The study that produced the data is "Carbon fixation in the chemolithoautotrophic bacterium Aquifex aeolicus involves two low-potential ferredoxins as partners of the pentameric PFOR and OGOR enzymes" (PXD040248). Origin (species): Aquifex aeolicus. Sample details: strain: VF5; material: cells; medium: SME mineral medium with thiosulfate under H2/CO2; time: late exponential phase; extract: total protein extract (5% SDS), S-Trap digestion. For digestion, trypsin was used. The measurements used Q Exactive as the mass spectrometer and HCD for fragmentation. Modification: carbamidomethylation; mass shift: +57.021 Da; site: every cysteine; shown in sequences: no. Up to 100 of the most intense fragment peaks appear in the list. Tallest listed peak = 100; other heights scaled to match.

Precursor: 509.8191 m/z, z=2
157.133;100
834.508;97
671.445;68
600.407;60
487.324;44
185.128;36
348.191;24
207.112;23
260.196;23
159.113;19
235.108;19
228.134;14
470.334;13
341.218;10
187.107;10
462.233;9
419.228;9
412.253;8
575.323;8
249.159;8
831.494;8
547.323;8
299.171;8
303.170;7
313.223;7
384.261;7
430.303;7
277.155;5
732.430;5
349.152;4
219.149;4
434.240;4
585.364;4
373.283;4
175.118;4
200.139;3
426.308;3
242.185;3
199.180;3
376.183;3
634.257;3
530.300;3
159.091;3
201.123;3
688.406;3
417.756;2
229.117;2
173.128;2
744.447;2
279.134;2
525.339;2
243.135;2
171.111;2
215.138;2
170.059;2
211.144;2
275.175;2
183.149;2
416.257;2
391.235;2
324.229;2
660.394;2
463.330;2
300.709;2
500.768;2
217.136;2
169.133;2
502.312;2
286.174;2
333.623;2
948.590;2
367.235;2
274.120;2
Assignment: ALYAIGGILK
Probability correct: 99%
Also possible: none
PTMs: none | Mass error: +1.4 ppm | Backbone bonds with an ion: 7 of 9 | Species: Aquifex aeolicus | Observed mass: 1017.624 Da
Ions assigned:
a2	157.13
y8	834.51
y7	671.45
y6	600.41
y5	487.32
b2	185.13
b3	348.19
int(YA-28)	207.11
y2	260.20
int(YA)	235.11
int(IGG)	228.13
int(IGGI)	341.22
b4	419.23
int(LY-28)	249.16
int(AIGG)	299.17
y4	430.30
int(LY)	277.16
y3	373.28
y2-18	242.19
y8^2	417.76
int(IG)	171.11
a4	391.24
y6^2	300.71